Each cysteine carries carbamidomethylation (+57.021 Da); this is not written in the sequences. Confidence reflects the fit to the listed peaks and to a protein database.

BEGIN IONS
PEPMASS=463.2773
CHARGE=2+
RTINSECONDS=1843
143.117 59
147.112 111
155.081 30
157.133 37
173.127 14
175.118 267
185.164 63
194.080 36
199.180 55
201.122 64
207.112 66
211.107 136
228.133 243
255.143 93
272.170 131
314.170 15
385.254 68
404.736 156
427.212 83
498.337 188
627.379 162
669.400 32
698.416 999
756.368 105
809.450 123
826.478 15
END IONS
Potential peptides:
1. VQAELLPR - 99%
Precursor error: +0.8 ppm | Explained intensity: 78% | Bonds covered: 7 of 7 | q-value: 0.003 | Precursor neutral mass: 924.540 Da | Order not fixed by the main ion series: none
Assignments: 175.118 -> y1, 211.107 -> b2-NH3, 228.133 -> b2, 255.143 -> y2-NH3, 272.170 -> y2, 314.170 -> AEL internal, 385.254 -> y3, 404.736 -> y7-H2O²⁺, 498.337 -> y4, 627.379 -> y5, 698.416 -> y6, 809.450 -> y7-NH3, 826.478 -> y7

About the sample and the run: Proteolysis: trypsin. The mass spectrometer used for acquisition was Q Exactive HF.